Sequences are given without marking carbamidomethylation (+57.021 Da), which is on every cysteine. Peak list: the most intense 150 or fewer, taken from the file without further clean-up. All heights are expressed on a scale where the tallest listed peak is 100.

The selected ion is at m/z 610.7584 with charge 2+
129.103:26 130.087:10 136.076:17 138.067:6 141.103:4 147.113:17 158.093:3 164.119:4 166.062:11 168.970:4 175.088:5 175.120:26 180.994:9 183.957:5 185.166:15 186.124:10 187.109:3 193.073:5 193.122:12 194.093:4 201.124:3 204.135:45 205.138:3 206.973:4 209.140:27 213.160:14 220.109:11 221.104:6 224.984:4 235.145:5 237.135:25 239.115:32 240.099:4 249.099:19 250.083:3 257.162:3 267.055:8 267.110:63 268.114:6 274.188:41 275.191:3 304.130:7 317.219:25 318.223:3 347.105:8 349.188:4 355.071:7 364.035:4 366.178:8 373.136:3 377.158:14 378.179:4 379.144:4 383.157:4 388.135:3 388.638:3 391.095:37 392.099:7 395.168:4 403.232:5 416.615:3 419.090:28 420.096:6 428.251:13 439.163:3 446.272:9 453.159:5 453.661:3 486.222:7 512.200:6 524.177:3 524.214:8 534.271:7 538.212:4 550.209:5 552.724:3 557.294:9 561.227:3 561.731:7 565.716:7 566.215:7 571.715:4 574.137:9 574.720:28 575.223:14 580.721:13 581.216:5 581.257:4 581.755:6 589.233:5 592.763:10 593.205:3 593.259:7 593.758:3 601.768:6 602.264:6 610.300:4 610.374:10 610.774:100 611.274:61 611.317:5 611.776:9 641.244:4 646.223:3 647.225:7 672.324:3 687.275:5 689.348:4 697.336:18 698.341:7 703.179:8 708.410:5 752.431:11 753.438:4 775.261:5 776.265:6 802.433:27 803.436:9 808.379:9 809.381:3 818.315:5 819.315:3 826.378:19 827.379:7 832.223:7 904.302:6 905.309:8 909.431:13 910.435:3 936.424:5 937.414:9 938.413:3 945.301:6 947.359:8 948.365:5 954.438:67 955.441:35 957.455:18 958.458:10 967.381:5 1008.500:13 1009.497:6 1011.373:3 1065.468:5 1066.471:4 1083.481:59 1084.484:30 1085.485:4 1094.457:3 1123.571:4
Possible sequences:
1) VHELNEEIGK + an iron(III) ion in place of three protons (+52.911 Da) (site open) (90%)
Peak labels: 204.135 -> y2; 391.095 -> a3; 419.090 -> b3; 209.140 -> a2; 802.433 -> y7; 129.103 -> y1-H2O; 237.135 -> b2; 317.219 -> y3; 147.113 -> y1; 428.251 -> y4-H2O; 130.087 -> y1-NH3; 186.124 -> y2-H2O; 803.436 -> y7 M+1; 557.294 -> y5-H2O; 486.222 -> int LNEE; 392.099 -> a3 M+1; 420.096 -> b3 M+1; 904.302 -> b7; 775.261 -> b6; 689.348 -> y6; 373.136 -> int NEE; 187.109 -> y2-NH3; 646.223 -> b5; 388.135 -> b6^2+; 388.638 -> b6^2+ M+1; 672.324 -> y6-NH3; 561.227 -> y9^2+; 205.138 -> y2 M+1; 318.223 -> y3 M+1

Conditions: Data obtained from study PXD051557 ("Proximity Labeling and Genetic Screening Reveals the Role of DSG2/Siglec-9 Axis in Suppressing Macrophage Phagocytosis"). The sample comes from Homo sapiens. Conditions of this sample: strain: A375 melanoma cell line; material: cells; extract: streptavidin enrichment of biotinylated proteins. Protease for the digest: trypsin. MS/MS on Q Exactive, fragmentation by HCD.